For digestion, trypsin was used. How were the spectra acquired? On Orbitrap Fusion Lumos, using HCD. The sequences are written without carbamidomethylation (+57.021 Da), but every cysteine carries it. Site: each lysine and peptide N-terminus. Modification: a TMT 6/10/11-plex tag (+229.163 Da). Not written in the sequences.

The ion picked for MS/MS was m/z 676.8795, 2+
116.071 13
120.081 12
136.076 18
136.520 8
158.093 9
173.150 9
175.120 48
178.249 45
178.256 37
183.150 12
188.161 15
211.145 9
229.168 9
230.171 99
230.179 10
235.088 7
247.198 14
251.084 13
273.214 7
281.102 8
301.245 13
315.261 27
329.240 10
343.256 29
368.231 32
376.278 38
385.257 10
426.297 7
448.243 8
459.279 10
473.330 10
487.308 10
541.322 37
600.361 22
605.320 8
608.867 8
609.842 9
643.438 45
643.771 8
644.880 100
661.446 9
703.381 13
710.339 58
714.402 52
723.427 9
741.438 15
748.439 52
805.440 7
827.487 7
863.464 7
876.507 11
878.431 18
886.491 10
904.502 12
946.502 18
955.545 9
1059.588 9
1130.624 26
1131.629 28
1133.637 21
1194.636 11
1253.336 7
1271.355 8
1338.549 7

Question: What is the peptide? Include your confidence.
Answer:
- LM(ox)DISYPLR, 0.99

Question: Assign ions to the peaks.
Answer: 175.120 y1, 385.257 y3, 748.439 y6, 863.464 y7, 343.256 b1, 605.320 b3, 805.440 b5, 158.093 y1-NH3, 368.231 y3-NH3, 946.502 y8-CH4SO, 541.322 b3-CH4SO, 741.438 b5-CH4SO, 904.502 b6-CH4SO, 315.261 a1, 644.880 p-CH4SO^2+, 136.076 immonium Y, 230.171 tag ion

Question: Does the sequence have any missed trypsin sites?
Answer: No.